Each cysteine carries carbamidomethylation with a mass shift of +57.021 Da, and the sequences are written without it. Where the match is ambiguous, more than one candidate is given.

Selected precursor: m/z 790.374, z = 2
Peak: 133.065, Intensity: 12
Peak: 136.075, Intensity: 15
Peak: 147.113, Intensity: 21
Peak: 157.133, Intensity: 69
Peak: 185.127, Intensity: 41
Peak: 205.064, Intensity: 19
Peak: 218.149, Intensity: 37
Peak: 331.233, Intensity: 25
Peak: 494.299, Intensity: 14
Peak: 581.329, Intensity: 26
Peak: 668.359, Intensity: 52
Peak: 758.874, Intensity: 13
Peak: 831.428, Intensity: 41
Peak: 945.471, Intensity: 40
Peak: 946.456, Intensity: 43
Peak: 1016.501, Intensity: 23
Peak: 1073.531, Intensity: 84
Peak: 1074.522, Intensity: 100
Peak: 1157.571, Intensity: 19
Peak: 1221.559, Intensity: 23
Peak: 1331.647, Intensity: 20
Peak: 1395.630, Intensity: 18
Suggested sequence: ALSSM[Oxidation]GANYSSYLAK picked at isotope +1
Match probability: 0.60
Next best: ALSSM[Oxidation]GAN[Deamidated]YSSYLAK - 0.20
Deamidation and a 13C precursor both add about 1 Da.
Precursor neutral mass: 1578.733 Da (M+1 peak)
Identified fragments (best match):
Peak: 133.065, Intensity: 12 = unknown
Peak: 136.075, Intensity: 15 = imm Y
Peak: 147.113, Intensity: 21 = y_1
Peak: 157.133, Intensity: 69 = a_2
Peak: 185.127, Intensity: 41 = b_2
Peak: 205.064, Intensity: 19 = int(M[Oxidation]G)
Peak: 218.149, Intensity: 37 = y_2
Peak: 331.233, Intensity: 25 = y_3
Peak: 494.299, Intensity: 14 = y_4
Peak: 581.329, Intensity: 26 = y_5
Peak: 668.359, Intensity: 52 = y_6
Peak: 758.874, Intensity: 13 = unknown
Peak: 831.428, Intensity: 41 = y_7
Peak: 945.471, Intensity: 40 = y_8
Peak: 946.456, Intensity: 43 = unknown
Peak: 1016.501, Intensity: 23 = y_9
Peak: 1073.531, Intensity: 84 = y_10
Peak: 1074.522, Intensity: 100 = unknown
Peak: 1157.571, Intensity: 19 = unknown
Peak: 1221.559, Intensity: 23 = unknown
Peak: 1331.647, Intensity: 20 = unknown
Peak: 1395.630, Intensity: 18 = unknown

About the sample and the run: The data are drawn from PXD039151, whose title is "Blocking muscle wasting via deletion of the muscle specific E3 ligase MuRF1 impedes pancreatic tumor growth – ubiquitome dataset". Sample from Mus musculus. Enzymatic digestion was performed using trypsin. Instrument and fragmentation method: Orbitrap Fusion Lumos, HCD.